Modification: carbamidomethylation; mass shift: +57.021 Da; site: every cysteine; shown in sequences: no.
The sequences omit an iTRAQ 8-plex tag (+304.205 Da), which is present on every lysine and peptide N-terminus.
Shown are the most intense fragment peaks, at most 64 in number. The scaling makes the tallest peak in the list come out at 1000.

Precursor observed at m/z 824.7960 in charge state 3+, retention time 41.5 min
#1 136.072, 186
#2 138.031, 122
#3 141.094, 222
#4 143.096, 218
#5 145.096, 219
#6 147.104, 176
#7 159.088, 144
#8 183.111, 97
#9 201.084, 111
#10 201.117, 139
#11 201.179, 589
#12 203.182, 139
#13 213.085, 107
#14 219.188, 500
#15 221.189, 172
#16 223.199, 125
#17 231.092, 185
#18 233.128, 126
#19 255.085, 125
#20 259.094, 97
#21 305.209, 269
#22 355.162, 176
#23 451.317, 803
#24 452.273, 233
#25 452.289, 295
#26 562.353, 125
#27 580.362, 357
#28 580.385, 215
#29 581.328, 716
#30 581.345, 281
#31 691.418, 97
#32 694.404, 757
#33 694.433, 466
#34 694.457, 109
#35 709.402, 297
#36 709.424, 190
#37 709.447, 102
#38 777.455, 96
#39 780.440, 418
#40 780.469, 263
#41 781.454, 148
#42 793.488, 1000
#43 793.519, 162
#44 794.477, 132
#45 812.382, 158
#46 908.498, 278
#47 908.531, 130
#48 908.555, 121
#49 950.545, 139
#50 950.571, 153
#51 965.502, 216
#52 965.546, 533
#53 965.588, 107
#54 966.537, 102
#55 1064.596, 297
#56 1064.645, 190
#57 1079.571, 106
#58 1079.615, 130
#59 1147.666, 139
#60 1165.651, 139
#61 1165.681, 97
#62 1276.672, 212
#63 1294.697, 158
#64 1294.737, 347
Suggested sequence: FEIVN(deam)GVTEVEGIAEEK
Reliability: almost certain, 99%
Chemical formula: C96[13C]14H178N24[15N]2O37
Bond coverage: 14 of 16
Observed mass: 2471.366 Da
Stretches of unproven order: G6-V7, G12-I13
What each peak is: 451.317 (y1); 452.289 (b1); 562.353 (y2-H2O); 580.362 (y2); 581.328 (b2); 694.404 (b3); 709.402 (y3); 780.440 (y4); 793.488 (b4); 908.498 (b5); 950.545 (y6); 1064.596 (b7); 1079.571 (y7); 1165.651 (b8); 1276.672 (b9-H2O); 1294.697 (b9)

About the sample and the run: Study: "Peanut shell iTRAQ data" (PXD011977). The sample material stems from Arachis hypogaea. Conditions of this sample: run type: fraction series; material: shell; extract: high-pH reversed-phase peptide fraction; itraq channels: mixed treatment conditions. The peptides come from proteins digested with trypsin. Mass spectrometer: TripleTOF 5600.